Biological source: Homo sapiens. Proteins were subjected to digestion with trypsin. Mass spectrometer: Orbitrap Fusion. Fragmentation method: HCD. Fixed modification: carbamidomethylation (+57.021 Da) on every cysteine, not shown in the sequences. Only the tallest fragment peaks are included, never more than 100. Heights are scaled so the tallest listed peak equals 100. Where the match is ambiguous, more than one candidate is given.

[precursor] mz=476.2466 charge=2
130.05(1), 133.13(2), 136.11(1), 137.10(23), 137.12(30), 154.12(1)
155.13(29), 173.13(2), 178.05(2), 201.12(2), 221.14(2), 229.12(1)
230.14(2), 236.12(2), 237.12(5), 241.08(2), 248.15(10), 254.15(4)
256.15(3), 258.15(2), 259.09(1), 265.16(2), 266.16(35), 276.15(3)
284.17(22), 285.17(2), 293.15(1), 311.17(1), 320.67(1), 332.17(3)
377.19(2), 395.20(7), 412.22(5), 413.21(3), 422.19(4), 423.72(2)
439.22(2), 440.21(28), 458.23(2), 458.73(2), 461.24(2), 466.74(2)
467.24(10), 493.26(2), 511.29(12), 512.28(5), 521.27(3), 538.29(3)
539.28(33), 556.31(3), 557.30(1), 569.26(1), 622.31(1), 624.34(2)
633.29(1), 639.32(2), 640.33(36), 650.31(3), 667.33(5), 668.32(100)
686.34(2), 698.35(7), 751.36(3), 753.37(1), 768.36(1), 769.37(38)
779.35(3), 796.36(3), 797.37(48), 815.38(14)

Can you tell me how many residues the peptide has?
Residue count: 8.

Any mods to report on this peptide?
Yes, namely a heavy SILAC label on R2 and a heavy SILAC label on K8.

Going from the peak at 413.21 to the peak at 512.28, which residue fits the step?
Here the gap is 99.07, a match for valine (V) with its residue mass of 99.07.

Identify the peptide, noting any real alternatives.
1. SR(+10)GEVEEK(+8) (almost certain)

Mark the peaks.
  137.12 y1-H2O
  155.13 y1
  201.12 int(EV-CO)
  229.12 int(EV)
  237.12 b2-NH3
  241.08 int(EE-H2O)
  254.15 b2
  259.09 int(EE)
  266.16 y2-H2O
  284.17 y2
  311.17 b3
  395.20 y3-H2O
  412.22 a4
  413.21 y3
  440.21 b4
  467.24 precursor-H2O++
  511.29 a5
  512.28 y4
  521.27 b5-H2O
  539.28 b5
  640.33 a6
  668.32 b6
  698.35 y6
  769.37 a7
  779.35 b7-H2O
  797.37 b7

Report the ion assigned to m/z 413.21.
The ion observed at m/z 413.21 is y3. It represents the last 3 residues (EEK), charge 1+.

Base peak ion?
m/z 668.32 = b6; the first 6 residues (SRGEVE), charge 1+.